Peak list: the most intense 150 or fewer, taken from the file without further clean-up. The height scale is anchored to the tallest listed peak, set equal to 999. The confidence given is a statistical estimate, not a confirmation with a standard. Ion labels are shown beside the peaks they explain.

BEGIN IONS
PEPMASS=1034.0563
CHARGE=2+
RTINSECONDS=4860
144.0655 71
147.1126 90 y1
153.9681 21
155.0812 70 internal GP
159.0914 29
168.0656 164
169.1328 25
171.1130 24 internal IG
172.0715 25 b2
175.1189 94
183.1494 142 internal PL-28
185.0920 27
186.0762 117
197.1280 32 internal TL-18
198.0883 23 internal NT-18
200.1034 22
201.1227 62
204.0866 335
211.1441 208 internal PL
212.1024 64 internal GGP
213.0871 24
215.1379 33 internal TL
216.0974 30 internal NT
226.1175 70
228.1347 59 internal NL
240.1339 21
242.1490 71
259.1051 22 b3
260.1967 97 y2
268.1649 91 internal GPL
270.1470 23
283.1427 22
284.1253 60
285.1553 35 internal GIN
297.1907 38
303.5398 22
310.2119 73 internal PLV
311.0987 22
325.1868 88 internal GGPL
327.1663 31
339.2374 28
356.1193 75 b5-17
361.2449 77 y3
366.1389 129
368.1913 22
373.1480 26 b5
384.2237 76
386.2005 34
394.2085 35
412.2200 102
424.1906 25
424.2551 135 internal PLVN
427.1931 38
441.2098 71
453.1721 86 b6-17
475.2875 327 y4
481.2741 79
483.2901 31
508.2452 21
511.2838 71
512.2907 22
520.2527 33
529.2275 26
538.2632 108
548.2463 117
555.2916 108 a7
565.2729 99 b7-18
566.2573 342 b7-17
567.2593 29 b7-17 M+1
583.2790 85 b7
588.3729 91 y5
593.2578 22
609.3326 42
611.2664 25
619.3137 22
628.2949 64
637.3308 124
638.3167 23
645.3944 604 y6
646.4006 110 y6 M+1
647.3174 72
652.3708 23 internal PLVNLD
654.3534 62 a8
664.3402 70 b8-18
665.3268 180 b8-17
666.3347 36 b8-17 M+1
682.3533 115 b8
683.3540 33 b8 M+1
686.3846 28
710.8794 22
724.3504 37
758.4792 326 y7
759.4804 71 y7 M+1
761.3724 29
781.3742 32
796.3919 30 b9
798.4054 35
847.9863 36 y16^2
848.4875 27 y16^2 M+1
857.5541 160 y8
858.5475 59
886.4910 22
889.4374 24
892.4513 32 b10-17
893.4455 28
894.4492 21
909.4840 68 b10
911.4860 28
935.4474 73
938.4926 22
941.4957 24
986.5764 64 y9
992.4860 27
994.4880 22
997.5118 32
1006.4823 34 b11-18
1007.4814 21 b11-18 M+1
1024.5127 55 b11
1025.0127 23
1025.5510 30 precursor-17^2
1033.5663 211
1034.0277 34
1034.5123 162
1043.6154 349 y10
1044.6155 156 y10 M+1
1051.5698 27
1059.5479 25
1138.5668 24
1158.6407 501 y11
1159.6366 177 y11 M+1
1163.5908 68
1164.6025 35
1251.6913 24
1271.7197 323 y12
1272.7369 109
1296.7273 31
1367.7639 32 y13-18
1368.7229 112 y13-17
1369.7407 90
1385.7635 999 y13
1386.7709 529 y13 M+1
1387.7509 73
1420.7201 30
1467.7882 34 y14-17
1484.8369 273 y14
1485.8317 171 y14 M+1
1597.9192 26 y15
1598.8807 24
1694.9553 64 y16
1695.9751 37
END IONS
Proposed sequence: GNSGGPLVNLDGEVIGINTLK 99%
Modifications: none
Theoretical neutral mass: 2066.1008 Da
Error: -1.3 ppm
Cleavages seen: 18 of 20
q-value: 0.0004
Peptide ends: one end was not made by the enzyme

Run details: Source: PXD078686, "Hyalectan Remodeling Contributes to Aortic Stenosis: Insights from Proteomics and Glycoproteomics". The biological source of the sample is Homo sapiens. Human aortic valve leaflets from heart transplant donors (controls) and from patients with calcific aortic valve disease, the latter split into noncalcified and calcified regions, were profiled by extracellular matrix proteomics to study hyalectan remodelling. This dataset holds the guanidine hydrochloride (core matrisome) extracts. The sample: material: aortic valve leaflet; extract: 4 M guanidine hydrochloride extract (core matrisome), deglycosylated. Digested with trypsin. Peptides were fragmented with HCD and the spectra were recorded on Q Exactive HF.